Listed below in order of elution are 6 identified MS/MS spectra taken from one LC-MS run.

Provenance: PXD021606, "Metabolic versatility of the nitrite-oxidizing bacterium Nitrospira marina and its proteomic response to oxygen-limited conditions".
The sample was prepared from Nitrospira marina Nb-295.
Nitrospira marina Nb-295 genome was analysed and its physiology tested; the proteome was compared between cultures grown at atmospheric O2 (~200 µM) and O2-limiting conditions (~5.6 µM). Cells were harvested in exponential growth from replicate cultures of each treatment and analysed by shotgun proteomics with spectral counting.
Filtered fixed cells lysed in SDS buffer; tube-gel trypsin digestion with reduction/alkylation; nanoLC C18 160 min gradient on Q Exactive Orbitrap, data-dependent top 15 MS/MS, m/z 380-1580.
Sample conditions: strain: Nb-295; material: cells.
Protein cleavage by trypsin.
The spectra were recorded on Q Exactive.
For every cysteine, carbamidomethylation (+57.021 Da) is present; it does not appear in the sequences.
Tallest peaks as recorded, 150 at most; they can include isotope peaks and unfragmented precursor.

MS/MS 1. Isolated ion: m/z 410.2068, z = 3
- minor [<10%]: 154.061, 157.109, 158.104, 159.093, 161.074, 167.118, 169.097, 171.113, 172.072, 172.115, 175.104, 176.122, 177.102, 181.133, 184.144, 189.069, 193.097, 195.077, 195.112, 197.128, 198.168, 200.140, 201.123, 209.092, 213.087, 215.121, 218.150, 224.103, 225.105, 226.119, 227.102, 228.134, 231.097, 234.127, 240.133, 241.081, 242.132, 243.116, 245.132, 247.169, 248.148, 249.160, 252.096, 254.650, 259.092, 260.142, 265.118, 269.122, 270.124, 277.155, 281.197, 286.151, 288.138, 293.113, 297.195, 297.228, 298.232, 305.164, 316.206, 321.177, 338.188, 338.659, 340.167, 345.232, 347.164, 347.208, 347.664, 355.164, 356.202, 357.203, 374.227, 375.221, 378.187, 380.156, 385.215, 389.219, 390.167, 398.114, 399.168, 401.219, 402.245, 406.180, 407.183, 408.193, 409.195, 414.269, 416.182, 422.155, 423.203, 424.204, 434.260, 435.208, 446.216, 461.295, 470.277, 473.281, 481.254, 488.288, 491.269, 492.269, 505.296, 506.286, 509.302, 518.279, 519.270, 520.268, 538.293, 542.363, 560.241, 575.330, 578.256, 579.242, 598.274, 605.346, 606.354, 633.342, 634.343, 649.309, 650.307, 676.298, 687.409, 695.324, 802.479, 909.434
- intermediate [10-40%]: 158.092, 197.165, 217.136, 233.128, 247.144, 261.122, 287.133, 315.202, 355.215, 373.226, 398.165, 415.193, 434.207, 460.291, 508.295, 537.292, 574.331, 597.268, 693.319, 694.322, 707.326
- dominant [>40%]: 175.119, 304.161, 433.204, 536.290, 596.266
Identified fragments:
y1-H2O: 157.109
y1-NH3: 158.092
y1: 175.119
y1 13C: 176.122
internal ML-CO: 217.136
internal EE-CO: 231.097
internal YP-CO: 233.128
internal EE-H2O: 241.081
b2-H2O: 242.132
b2-NH3: 243.116
internal ML: 245.132
internal LY-CO: 249.160
internal EE: 259.092
b2: 260.142
internal YP: 261.122
internal YE-CO: 265.118
internal LY: 277.155
y2-H2O: 286.151
y2-NH3: 287.133
y2-NH3 13C: 288.138
internal YE: 293.113
y2: 304.161
y2 13C: 305.164
a3: 345.232
y5^2: 347.164
y5^2 13C: 347.664
b3-H2O: 355.215
b3-NH3: 356.202
b3-NH3 13C: 357.203
b3: 373.226
b3 13C: 374.227
internal PYE: 390.167
internal MLY: 408.193
internal MLY 13C: 409.195
y3-H2O: 415.193
y3-NH3: 416.182
internal YEE: 422.155
y3: 433.204
y3 13C: 434.207
y3 13C2: 435.208
a4: 508.295
a4 13C: 509.302
b4-H2O: 518.279
b4: 536.290
b4 13C: 537.292
b4 13C2: 538.293
y4-H2O: 578.256
y4-NH3: 579.242
y4: 596.266
y4 13C: 597.268
y4 13C2: 598.274
a5: 605.346
a5 13C: 606.354
b5: 633.342
b5 13C: 634.343
y5-NH3: 676.298
y5: 693.319
y5 13C: 694.322
y5 13C2: 695.324
What it could be:
* KMLYPYEER, 99%
Theoretical neutral mass: 1227.5958 Da
Mass error: +2.3 ppm

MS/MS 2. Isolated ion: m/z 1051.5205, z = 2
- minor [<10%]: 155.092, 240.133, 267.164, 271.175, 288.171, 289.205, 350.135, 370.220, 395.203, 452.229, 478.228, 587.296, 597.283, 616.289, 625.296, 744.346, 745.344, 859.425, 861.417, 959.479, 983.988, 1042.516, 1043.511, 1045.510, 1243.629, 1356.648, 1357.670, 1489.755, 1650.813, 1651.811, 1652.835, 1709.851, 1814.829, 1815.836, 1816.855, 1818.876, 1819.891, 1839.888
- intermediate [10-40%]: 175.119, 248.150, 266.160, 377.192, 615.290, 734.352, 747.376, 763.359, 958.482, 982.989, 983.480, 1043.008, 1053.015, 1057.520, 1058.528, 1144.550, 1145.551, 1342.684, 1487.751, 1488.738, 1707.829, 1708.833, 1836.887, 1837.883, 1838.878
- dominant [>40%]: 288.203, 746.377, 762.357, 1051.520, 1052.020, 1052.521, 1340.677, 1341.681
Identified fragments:
y1: 175.119
b2-H2O: 248.150
b2: 266.160
b2 13C: 267.164
y2-NH3: 271.175
y2: 288.203
y2 13C: 289.205
internal EGY: 350.135
b3-H2O: 377.192
b3: 395.203
b4: 452.229
internal KEGY: 478.228
a5: 587.296
b5-H2O: 597.283
b5: 615.290
b5 13C: 616.289
b6-H2O: 744.346
b6-H2O 13C: 745.344
b6: 762.357
b6 13C: 763.359
b8: 958.482
b8 13C: 959.479
y17^2: 982.989
parent-H2O^2: 1042.516
parent-NH3^2: 1043.008
parent-NH3^2 13C: 1043.511
parent^2: 1051.520
parent^2 13C: 1052.020
parent^2 13C2: 1052.521
parent^2 13C3: 1053.015
y10: 1144.550
y10 13C: 1145.551
y11: 1243.629
y12: 1340.677
y12 13C: 1341.681
y12 13C2: 1342.684
y13: 1487.751
y14: 1650.813
y14 13C: 1651.811
y15: 1707.829
y15 13C: 1708.833
y15 13C2: 1709.851
b16: 1814.829
b16 13C: 1815.836
b16 13C2: 1816.855
y16-H2O: 1818.876
y16-H2O 13C: 1819.891
y16: 1836.887
y16 13C: 1837.883
y16 13C2: 1838.878
y16 13C3: 1839.888
What it could be:
* HKEGYFPVAPTDTQQDIR, 98%
Theoretical neutral mass: 2101.0229 Da
Mass error: +1.7 ppm

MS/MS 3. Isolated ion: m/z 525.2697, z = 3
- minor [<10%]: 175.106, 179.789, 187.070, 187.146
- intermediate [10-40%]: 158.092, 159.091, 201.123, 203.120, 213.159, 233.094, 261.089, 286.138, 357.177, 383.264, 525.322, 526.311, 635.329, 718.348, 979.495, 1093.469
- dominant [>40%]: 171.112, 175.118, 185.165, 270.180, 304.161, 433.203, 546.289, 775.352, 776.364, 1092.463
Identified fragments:
y1-NH3: 158.092
b2: 171.112
y1: 175.118
internal VI-CO: 185.165
internal GE: 187.070
internal VI: 213.159
internal EM-CO: 233.094
internal EM: 261.089
b3: 270.180
internal VGE: 286.138
y2: 304.161
b4: 383.264
y3: 433.203
y4: 546.289
y7: 775.352
y10: 1092.463
y10 13C: 1093.469
What it could be:
* AVVIVGEMGGDLEER, 99%
Theoretical neutral mass: 1572.7818 Da
Mass error: +3.5 ppm

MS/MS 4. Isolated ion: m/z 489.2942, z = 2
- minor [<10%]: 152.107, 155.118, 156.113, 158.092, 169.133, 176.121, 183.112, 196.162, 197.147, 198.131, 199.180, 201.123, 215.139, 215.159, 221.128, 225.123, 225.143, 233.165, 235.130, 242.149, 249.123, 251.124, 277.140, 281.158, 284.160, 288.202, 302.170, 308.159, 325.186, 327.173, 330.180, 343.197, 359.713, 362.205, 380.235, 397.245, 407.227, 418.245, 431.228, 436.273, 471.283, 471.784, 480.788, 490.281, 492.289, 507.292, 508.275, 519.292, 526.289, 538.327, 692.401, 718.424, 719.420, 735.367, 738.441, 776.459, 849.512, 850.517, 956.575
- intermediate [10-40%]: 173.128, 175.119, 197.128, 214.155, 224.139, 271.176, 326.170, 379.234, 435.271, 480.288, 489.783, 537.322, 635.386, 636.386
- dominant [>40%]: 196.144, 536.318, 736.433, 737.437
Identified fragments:
y1-NH3: 158.092
internal TV-CO: 173.128
y1: 175.119
y1 13C: 176.121
internal TV-H2O: 183.112
internal LT-H2O: 197.128
internal LT-H2O 13C: 198.131
internal TV: 201.123
a2: 214.155
internal LT: 215.139
a2 13C: 215.159
internal TF-CO: 221.128
b2-H2O: 224.139
b2-NH3: 225.123
b2-H2O 13C: 225.143
b2: 242.149
internal TF: 249.123
y2-NH3: 271.176
internal TVT-H2O: 284.160
y2: 288.202
internal TVT: 302.170
b3-H2O: 325.186
b3-NH3: 326.170
b3-NH3 13C: 327.173
b3: 343.197
y6-H2O^2: 359.713
internal TFL: 362.205
y3-NH3: 418.245
y3: 435.271
y3 13C: 436.273
parent-H2O^2: 480.288
parent-H2O^2 13C: 480.788
y4-NH3: 519.292
b5-NH3: 526.289
y4: 536.318
y4 13C: 537.322
y4 13C2: 538.327
y5: 635.386
y5 13C: 636.386
y6-H2O: 718.424
y6: 736.433
y6 13C: 737.437
y6 13C2: 738.441
y7: 849.512
y7 13C: 850.517
What it could be:
* QLTVTFLR, 99%
Theoretical neutral mass: 976.5706 Da
Mass error: +3.4 ppm

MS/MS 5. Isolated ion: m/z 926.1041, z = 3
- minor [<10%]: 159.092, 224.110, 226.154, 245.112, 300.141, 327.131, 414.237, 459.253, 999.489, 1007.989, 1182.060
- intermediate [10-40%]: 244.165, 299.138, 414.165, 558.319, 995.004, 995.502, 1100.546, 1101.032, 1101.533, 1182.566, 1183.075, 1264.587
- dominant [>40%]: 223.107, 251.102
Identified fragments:
imm W: 159.092
a2: 223.107
a2 13C: 224.110
y2-H2O: 226.154
y2: 244.165
b2: 251.102
internal YY-CO: 299.138
internal YY-CO 13C: 300.141
internal YY: 327.131
b3: 414.165
y4: 459.253
y5: 558.319
y20^2: 1100.546
y21^2: 1182.060
y21^2 13C: 1182.566
y21^2 13C2: 1183.075
What it could be:
* SYYYGEEVGYWNHGDTALIVNTPK, 90%
Theoretical neutral mass: 2775.2817 Da
Mass error: +3.2 ppm

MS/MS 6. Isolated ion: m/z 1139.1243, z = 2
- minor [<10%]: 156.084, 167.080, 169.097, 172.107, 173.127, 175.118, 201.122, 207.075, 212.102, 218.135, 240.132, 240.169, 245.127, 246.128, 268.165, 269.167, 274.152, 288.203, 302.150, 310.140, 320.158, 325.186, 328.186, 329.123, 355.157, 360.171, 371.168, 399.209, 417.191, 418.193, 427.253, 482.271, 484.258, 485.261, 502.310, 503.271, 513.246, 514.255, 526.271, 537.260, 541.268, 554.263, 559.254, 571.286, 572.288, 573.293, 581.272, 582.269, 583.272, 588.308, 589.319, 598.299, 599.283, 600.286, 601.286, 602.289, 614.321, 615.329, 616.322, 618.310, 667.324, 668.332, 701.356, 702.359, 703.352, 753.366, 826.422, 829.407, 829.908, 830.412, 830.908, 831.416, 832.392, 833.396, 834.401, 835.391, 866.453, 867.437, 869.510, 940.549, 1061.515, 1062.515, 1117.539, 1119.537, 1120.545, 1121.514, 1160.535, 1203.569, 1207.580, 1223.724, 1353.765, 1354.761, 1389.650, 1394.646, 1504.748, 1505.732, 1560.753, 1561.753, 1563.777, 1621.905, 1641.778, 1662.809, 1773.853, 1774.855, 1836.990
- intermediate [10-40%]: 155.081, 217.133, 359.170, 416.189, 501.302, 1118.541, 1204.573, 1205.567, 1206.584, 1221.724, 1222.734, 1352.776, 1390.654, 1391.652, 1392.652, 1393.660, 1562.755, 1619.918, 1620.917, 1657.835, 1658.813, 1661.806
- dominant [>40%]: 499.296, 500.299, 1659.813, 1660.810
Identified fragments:
y1: 175.118
y2: 288.203
b3: 328.186
b8: 826.422
y9: 869.510
y10: 940.549
y13: 1221.724
y13 13C: 1222.734
y14: 1352.776
y17: 1619.918
y17 13C: 1620.917
y19: 1836.990
What it could be:
* LVDIGCPAVMPLAAPIGSGLGIR, 90%
Theoretical neutral mass: 2276.2385 Da
Mass error: -1.9 ppm